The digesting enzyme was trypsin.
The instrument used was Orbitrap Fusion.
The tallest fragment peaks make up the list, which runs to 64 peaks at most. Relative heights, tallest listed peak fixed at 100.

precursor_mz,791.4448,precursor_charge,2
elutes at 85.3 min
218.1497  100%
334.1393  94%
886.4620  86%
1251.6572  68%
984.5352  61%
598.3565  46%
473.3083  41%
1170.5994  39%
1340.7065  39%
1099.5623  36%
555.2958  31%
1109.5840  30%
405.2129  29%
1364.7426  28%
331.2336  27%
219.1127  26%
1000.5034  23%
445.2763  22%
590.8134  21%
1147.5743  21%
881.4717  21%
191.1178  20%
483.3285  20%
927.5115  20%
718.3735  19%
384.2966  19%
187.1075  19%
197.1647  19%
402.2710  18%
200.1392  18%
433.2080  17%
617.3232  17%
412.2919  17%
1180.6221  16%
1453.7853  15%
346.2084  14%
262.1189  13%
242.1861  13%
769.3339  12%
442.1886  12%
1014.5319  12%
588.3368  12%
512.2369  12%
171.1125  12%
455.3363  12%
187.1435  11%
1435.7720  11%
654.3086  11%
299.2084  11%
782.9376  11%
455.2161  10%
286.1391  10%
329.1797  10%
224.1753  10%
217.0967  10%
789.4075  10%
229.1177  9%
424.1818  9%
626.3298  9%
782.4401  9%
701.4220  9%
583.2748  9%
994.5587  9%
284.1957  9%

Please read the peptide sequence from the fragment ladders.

Precursor at m/z 791.4448 and 2+, hence neutral mass 1580.875 Da.

y series | from C-terminus | start H2O + H+ (19.018):
y2 218.1497: +199.1319 = a gap that fits A + K (order open)
y3 331.2336: +113.0839 = L/I
y4 402.2710: +71.0374 = A
y5 473.3083: +71.0373 = A
y6 588.3368: +115.0285 = D
y7 701.4220: +113.0852 = L/I
y9 927.5115: +226.0895 = a gap that fits E + P (order open)
y10 984.5352: +57.0237 = G
y11 1099.5623: +115.0271 = D
y12 1170.5994: +71.0371 = A
y14 1340.7065: +170.1071 = a gap that fits A + V, or G + L/I (order open)
y15 1453.7853: +113.0788 = L/I
The last y ion falls 128.10 short of MH+, which corresponds to K

Reading from the N-terminal end, the b series starts at a proton (1.007):
b2 242.1861: +241.1788 = a gap that fits K + L/I (order open)
b3 299.2084: +57.0223 = G
b4 412.2919: +113.0835 = L/I
b5 483.3285: +71.0366 = A
b6 598.3565: +115.0280 = D
b? 881.4717: +283.1152 = a gap that fits P + W (order open)
b? 994.5587: +113.0870 = L/I
b? 1109.5840: +115.0253 = D
b? 1180.6221: +71.0381 = A
b? 1251.6572: +71.0351 = A
b? 1364.7426: +113.0854 = L/I
b? 1435.7720: +71.0294 = A
From the last b ion up to MH+ less water: 128.10 = K

What the steps support is KLGLADG<gap 226.0895>LDAALAK; they leave the rest open. Leu and Ile weigh the same, so both are written L.

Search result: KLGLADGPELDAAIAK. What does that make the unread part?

Gap 226.0895 -> PE (226.095)
Calculated mass 1580.877 Da; observed 1580.875 Da.

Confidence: confident
Annotated peaks: 171.1125 is internal LG; 200.1392 is y2-H2O; 218.1497 is y2; 224.1753 is b2-H2O; 229.1177 is internal LD; 242.1861 is b2; 284.1957 is internal LGL; 299.2084 is b3; 331.2336 is y3; 384.2966 is a4; 402.2710 is y4; 412.2919 is b4; 455.2161 is internal PELD; 455.3363 is a5; 473.3083 is y5; 483.3285 is b5; 555.2958 is b11++; 588.3368 is y6; 590.8134 is b12++; 598.3565 is b6; 617.3232 is b13-H2O++; 626.3298 is b13++; 701.4220 is y7; 782.4401 is prec-H2O++; 782.9376 is prec-NH3++; 881.4717 is b9; 927.5115 is y9; 984.5352 is y10; 994.5587 is b10; 1099.5623 is y11; 1109.5840 is b11; 1170.5994 is y12; 1180.6221 is b12; 1251.6572 is b13; 1340.7065 is y14; 1364.7426 is b14; 1435.7720 is b15; 1453.7853 is y15
Probably co-isolated: FADVFNPATGDVQAK, 2+, precursor 790.39. Ions: 219.1127 is b2; 334.1393 is b3; 346.2084 is y3; 433.2080 is b4; 445.2763 is y4; 718.3735 is y7; 789.4075 is y8; 886.4620 is y9; 1000.5034 is y10; 1147.5743 is y11